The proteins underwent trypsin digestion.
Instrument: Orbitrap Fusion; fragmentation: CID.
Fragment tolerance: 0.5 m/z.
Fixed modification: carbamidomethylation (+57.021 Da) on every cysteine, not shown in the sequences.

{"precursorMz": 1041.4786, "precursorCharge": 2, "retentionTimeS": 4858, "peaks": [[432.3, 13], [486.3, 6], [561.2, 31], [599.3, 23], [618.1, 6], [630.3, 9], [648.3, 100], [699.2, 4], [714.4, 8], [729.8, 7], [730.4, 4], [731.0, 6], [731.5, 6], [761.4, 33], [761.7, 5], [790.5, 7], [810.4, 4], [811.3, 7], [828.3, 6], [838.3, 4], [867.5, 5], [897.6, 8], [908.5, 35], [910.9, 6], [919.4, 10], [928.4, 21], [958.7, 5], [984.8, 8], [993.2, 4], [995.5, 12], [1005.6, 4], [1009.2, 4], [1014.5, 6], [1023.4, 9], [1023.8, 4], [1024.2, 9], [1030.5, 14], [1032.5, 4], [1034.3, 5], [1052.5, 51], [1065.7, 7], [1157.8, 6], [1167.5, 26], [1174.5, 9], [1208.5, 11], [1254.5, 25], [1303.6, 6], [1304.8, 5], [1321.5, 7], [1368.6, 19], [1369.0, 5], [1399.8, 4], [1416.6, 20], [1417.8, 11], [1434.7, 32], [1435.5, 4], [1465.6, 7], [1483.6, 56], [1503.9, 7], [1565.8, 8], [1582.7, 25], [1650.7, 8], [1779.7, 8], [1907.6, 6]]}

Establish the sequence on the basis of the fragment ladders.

At charge 2+, a precursor m/z of 1041.4786 gives a neutral mass of 2080.943 Da.

From a start of water plus a proton (19.018), the y ions read from the C-terminal end:
y? 432.3: +413.3 = a gap, left open
y? 561.2: +128.9 = E
y? 648.3: +87.1 = S
y? 761.4: +113.1 = L/I
y? 908.5: +147.1 = F
y? 995.5: +87.0 = S
y? 1052.5: +57.0 = G
y? 1167.5: +115.0 = D
y? 1254.5: +87.0 = S
y? 1368.6: +114.1 = N
y? 1483.6: +115.0 = D
y? 1582.7: +99.1 = V
From the final y ion to the full peptide (MH+): 499.2 = a gap, left open

b ladder from the N-terminus, baseline proton = 1.007:
b? 599.3: +598.3 = a gap, left open
b? 714.4: +115.1 = D
b? 828.3: +113.9 = N
b? 1030.5: +202.2 = a gap that may be A + M, or D + S, or T + T (this step gives no order)
b? 1174.5: +144.0 = a gap that may be G + S (this step gives no order)
b? 1321.5: +147.0 = F
b? 1434.7: +113.2 = L/I
b? 1650.7: +216.0 = a gap that may be D + T, or E + S (this step gives no order)
b? 1779.7: +129.0 = E
Gap between the last b ion and the whole peptide (MH+, less water): 284.2 = a gap that may be F + H, or H + M(+15.99), or K/Q + R (this step gives no order)

That gives (499.2 Da)VDNSDGSFLSEE(284.2 Da); these steps do not settle the rest. Mass does not tell L from I, so L stands for either.

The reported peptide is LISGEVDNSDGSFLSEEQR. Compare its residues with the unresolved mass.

499.2: LISGE, 499.264 by calculation
284.2: QR, 284.160 by calculation
Total: 2080.955 Da calculated, 2080.943 Da from the precursor.

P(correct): 99%
Assignments: 432.3 (y3); 561.2 (y4); 599.3 (b6); 630.3 (y5-H2O); 648.3 (y5); 714.4 (b7); 761.4 (y6); 810.4 (b8-H2O); 811.3 (b8-NH3); 828.3 (b8); 908.5 (y7); 919.4 (y17-H2O++); 928.4 (y17++); 995.5 (y8); 1030.5 (b10); 1032.5 (prec-H2O++); 1052.5 (y9); 1167.5 (y10); 1174.5 (b12); 1254.5 (y11); 1303.6 (b13-H2O); 1321.5 (b13); 1368.6 (y12); 1416.6 (b14-H2O); 1434.7 (b14); 1435.5 (b14 M+1); 1465.6 (y13-H2O); 1483.6 (y13); 1582.7 (y14); 1650.7 (b16); 1779.7 (b17)